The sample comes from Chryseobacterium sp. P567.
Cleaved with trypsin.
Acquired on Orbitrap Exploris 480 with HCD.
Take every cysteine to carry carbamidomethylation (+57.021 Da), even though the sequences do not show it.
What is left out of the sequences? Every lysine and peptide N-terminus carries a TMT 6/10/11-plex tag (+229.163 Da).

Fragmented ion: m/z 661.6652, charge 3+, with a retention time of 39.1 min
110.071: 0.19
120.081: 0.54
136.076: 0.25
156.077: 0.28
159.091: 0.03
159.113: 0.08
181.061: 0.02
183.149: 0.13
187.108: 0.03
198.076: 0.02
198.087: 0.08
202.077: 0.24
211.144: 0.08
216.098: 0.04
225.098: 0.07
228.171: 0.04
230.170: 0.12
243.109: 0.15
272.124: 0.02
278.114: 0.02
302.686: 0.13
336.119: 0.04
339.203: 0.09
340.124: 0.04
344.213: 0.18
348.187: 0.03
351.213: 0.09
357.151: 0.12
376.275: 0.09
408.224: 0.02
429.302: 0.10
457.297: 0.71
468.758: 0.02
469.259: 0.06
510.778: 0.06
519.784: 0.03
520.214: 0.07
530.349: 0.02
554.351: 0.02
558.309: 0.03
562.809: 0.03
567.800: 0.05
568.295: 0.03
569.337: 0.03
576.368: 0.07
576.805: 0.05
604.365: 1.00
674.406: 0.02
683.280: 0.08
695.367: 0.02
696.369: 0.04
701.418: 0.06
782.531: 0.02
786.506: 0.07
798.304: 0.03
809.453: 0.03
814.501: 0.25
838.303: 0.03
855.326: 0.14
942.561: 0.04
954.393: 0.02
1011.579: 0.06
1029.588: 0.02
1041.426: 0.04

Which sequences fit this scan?
NIFPLQSVGDYYNSH
Certainty: 0.99

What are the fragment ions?
604.365 is b3; 457.297 is b2; 120.081 is imm. F; 156.077 is y1; 814.501 is b5; 136.076 is imm. Y; 110.071 is imm. H; 344.213 is b1; 243.109 is y2; 855.326 is y7; 183.149 is PL-CO internal; 357.151 is y3; 230.170 is cleaved tag; 429.302 is a2; 339.203 is PLQ internal; 198.087 is QS-H2O internal; 211.144 is PL internal; 683.280 is y5; 159.113 is SV-CO internal; 520.214 is y4; 786.506 is a5; 225.098 is y2-H2O; 576.368 is a3; 1011.579 is b7-H2O; 701.418 is b4; 340.124 is y3-NH3; 1041.426 is y9; 216.098 is QS internal; 336.119 is GDY internal; 942.561 is b6; 838.303 is y7-NH3; 798.304 is y6; 187.108 is SV internal; 954.393 is y8; 1029.588 is b7; 278.114 is YN internal; 272.124 is VGD internal

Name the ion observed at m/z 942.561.
Ion: b6. m/z: 942.561. Corresponds to the first 6 residues (NIFPLQ), charge 1+.

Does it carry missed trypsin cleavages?
None present.

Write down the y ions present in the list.
y1, y2, y3, y4, y5, y6, y7, y8 and y9.